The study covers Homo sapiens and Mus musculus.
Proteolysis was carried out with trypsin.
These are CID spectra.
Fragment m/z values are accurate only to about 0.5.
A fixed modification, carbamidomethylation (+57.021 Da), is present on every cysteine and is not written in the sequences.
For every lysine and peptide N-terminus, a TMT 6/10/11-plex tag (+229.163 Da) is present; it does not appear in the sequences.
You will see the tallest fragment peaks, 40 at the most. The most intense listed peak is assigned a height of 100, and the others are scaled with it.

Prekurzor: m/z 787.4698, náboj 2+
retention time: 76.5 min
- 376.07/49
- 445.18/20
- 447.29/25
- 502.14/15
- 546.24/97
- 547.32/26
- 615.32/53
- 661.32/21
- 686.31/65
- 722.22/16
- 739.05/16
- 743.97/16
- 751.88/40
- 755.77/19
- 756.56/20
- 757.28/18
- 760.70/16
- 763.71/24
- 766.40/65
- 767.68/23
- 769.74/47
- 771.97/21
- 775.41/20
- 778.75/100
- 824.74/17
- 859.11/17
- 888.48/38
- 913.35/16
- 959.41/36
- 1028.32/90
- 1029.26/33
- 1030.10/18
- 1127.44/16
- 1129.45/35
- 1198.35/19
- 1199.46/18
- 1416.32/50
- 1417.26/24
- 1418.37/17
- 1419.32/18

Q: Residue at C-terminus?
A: K, that is, lysine.

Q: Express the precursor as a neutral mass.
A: Using (m/z − 1.00728) × 2, the mass is 1572.925 Da.

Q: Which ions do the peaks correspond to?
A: y1 +K (376.07), y2 +A (447.29), y3 +V (546.24), y4 +D (661.32), y6 +VQ (888.48), y7 +A (959.41), y9 +GL (1129.45), b2 +SQ (445.18), b3 +G (502.14), b4 +L (615.32), b5 +A (686.31), b7 +VQ (913.35), b8 +D (1028.32), b9 +V (1127.44), b10 +A (1198.35), a6 (757.28), precursor-H2O++ (778.75), y3 13C (547.32), b8 13C (1029.26), b10 13C (1199.46)

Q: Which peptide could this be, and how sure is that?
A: SQGLAVQDVAK (prob. 99%)

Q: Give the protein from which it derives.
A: Uncharacterized aarF domain-containing protein kinase 5 (Adck5, Q80V03, Mus musculus), residues 331 to 341.